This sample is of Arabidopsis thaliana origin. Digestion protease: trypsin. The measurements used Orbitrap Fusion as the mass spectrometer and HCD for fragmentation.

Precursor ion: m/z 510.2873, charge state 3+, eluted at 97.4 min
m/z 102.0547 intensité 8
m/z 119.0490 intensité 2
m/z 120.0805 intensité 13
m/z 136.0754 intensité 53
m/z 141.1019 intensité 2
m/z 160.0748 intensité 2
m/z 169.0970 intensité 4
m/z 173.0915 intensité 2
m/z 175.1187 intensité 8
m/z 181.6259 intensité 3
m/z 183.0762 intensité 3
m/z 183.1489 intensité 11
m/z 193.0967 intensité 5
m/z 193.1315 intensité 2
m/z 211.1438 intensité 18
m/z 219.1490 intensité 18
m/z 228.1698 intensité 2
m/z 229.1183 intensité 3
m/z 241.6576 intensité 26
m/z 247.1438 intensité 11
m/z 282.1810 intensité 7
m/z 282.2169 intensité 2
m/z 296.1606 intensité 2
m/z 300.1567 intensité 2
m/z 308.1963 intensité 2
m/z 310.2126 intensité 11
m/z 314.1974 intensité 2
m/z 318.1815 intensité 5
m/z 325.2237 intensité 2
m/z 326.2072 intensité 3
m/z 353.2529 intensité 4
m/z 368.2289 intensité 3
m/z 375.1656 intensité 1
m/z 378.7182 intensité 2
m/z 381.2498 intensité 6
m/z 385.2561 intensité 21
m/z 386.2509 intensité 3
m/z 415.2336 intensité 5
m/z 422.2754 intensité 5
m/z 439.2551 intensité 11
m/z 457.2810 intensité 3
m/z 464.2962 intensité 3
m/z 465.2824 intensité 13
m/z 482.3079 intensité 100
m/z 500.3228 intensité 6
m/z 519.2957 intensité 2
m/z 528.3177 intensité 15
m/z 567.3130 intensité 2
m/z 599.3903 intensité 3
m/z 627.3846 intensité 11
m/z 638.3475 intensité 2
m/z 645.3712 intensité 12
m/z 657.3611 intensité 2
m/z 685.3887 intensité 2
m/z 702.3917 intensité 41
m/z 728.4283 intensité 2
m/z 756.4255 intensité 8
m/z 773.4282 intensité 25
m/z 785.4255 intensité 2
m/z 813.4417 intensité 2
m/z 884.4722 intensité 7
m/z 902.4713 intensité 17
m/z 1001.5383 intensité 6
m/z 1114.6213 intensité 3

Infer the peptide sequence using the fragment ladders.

Given a precursor m/z of 510.2873 and a charge of 3+, the neutral mass equals 1527.840 Da.

For the y series, read from the C-terminus and start from water plus a proton (19.018):
y1 175.1187: +156.1009 = R
y3 385.2561: +210.1374 = a gap that fits L/I + P (order open)
y4 482.3079: +97.0518 = P
y5 645.3712: +163.0633 = Y
y6 702.3917: +57.0205 = G
y7 773.4282: +71.0365 = A
y8 902.4713: +129.0431 = E
y9 1001.5383: +99.0670 = V
y10 1114.6213: +113.0830 = L/I
Remaining mass between the last y ion and MH+: 414.23 = a stretch that the mass alone does not identify

Series: b; read from: N-terminus; start: a proton (1.007):
b2 247.1438: +246.1365 = a gap that fits F + V (order open)
b3 318.1815: +71.0377 = A
b4 415.2336: +97.0521 = P
b5 528.3177: +113.0841 = L/I
b6 627.3846: +99.0669 = V
b7 756.4255: +129.0409 = E

Putting the steps together: (246.1365 Da)APLVEAGYP(210.1374 Da)R. This is not a full sequence. L = Leu or Ile.

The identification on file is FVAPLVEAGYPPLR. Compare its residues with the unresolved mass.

246.1365 Da is FV, whose residues add up to 246.137.
210.1374 Da is PL, whose residues add up to 210.137.
Calculated mass 1527.845 Da; observed 1527.840 Da.

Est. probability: 0.99
Annotated peaks: 175.1187: y1, 385.2561: y3, 193.1315: y3^2, 482.3079: y4, 241.6576: y4^2, 645.3712: y5, 702.3917: y6, 773.4282: y7, 902.4713: y8, 1001.5383: y9, 1114.6213: y10, 247.1438: b2, 318.1815: b3, 415.2336: b4, 528.3177: b5, 627.3846: b6, 756.4255: b7, 368.2289: y3-17, 464.2962: y4-18, 465.2824: y4-17, 219.1490: a2, 500.3228: a5, 599.3903: a6, 728.4283: a7, 141.1019: internal-AP-28, 169.0970: internal-AP, 183.1489: internal-PL-28, 211.1438: internal-PL, 229.1183: internal-VE, 282.1810: internal-APL, 300.1567: internal-VEA, 308.1963: internal-PPL, 310.2126: internal-PLV, 381.2498: internal-VAPL, 439.2551: internal-PLVE, 567.3130: internal-PLVEAG, 102.0547: imm E, 120.0805: imm F, 136.0754: imm Y